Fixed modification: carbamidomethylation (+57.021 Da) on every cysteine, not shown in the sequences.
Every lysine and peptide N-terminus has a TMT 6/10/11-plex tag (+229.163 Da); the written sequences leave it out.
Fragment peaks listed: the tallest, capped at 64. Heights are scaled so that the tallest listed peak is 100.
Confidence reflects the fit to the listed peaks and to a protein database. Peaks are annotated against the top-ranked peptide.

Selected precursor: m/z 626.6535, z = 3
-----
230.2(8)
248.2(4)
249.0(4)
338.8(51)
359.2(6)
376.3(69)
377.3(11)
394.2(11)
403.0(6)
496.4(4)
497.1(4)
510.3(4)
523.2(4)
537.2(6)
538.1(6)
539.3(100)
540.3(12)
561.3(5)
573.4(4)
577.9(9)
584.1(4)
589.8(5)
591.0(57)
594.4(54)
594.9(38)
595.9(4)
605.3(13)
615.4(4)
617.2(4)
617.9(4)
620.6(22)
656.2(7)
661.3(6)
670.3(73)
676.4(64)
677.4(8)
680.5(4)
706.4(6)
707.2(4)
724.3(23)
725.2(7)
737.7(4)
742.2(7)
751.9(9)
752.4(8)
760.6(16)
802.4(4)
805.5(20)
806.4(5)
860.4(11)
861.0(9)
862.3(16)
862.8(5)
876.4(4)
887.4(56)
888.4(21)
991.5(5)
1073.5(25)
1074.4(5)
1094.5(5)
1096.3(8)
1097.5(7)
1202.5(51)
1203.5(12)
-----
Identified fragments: y3++ (338.8), y1 (376.3), y1 isotope (377.3), y5++ (496.4), b6++ (537.2), y2 (539.3), y2 isotope (540.3), b3 (561.3), y6++ (577.9), prec-H2O+++ (620.6), b8-H2O++ (661.3), b8++ (670.3), y3 (676.4), y3 isotope (677.4), b4-H2O (706.4), b4 (724.3), b4 isotope (725.2), y9++ (760.6), y4 (805.5), y4 isotope (806.4), b5 (887.4), b5 isotope (888.4), y5 (991.5), b6 (1073.5), b6 isotope (1074.4), b7 (1202.5), b7 isotope (1203.5)
Likeliest peptide: ETTYYWEHYK
Probability: 99%
Calculated monoisotopic mass: 1876.9401 Da
Bonds covered: 8 of 9
Source protein: inorganic diphosphatase (ppa, B1X5Q4)
Measured neutral mass: 1876.939 Da
Order not shown by the fragments: none

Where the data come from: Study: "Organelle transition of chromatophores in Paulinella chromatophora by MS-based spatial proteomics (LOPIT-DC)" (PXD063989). The biological source of the sample is Paulinella chromatophora. Spatial proteomics (LOPIT-DC) of the amoeba Paulinella chromatophora to map protein localisation, including the recently acquired photosynthetic chromatophore organelle. Four independent cultures were lysed and fractionated by differential ultracentrifugation into 10 fractions plus whole cell lysate, which were TMT-labelled and pooled per replicate. Bead-beating lysis, differential centrifugation into 10 fractions plus lysate; protein aggregation capture with trypsin digestion; TMT 11-plex labelling and pooling; 8 peptide fractions by BioSPE PepFrac tips; Orbitrap Fusion Lumos. Recorded for this sample: material: cells; channels: 10 differential centrifugation fractions plus whole cell lysate. For digestion, trypsin was used. The fragmentation method was CID, and the measurements were made on Orbitrap Fusion Lumos. Fragment tolerance: 0.5 m/z.